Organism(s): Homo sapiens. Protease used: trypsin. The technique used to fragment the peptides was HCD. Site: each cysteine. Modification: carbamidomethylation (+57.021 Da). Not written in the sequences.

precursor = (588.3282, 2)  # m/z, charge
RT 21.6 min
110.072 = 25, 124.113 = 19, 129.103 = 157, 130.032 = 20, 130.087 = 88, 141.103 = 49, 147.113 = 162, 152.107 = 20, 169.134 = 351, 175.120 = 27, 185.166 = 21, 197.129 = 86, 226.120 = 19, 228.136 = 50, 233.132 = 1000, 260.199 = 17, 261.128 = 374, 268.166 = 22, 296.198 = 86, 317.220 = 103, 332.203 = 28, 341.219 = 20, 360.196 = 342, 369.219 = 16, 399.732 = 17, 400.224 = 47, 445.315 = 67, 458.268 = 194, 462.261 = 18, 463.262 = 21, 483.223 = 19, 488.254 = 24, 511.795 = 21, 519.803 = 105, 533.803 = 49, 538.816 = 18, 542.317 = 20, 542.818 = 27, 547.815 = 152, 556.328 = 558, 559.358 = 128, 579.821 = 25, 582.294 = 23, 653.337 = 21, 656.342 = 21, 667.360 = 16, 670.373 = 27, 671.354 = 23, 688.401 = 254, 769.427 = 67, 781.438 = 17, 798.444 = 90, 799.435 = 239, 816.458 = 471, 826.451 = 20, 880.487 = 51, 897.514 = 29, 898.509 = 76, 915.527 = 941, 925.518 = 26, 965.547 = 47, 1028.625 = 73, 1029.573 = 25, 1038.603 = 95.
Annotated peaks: [(147.113, "y1 +K"), (260.199, "y2 +L"), (317.220, "y3 +G"), (445.315, "y4 +K"), (559.358, "y5 +N"), (688.401, "y6 +E"), (816.458, "y7 +Q"), (915.527, "y8 +V"), (458.268, "y8(2+)"), (261.128, "b2 +M(ox)I"), (360.196, "b3 +V"), (488.254, "b4 +Q"), (129.103, "y1-18"), (130.087, "y1-17"), (798.444, "y7-18"), (799.435, "y7-17"), (399.732, "y7-18(2+)"), (400.224, "y7-17(2+)"), (897.514, "y8-18"), (898.509, "y8-17"), (197.129, "b2-64"), (296.198, "b3-64"), (965.547, "b9-64"), (233.132, "a2"), (332.203, "a3"), (556.328, "prec-64(2+)"), (579.821, "prec-17(2+)"), (228.136, "int(VQ)"), (341.219, "int(IVQ)")]
Suggested sequence: M(ox)IVQENKGLK
Estimated probability: 99%
Mods: oxidation on M1; Calculated mass: 1174.6380 Da; Precursor mass error: +3.3 ppm; Matched intensity: 79%; From protein: Armadillo repeat-containing protein 6 (ARMC6, Q6NXE6); Protein positions: 268-277; Organism: Homo sapiens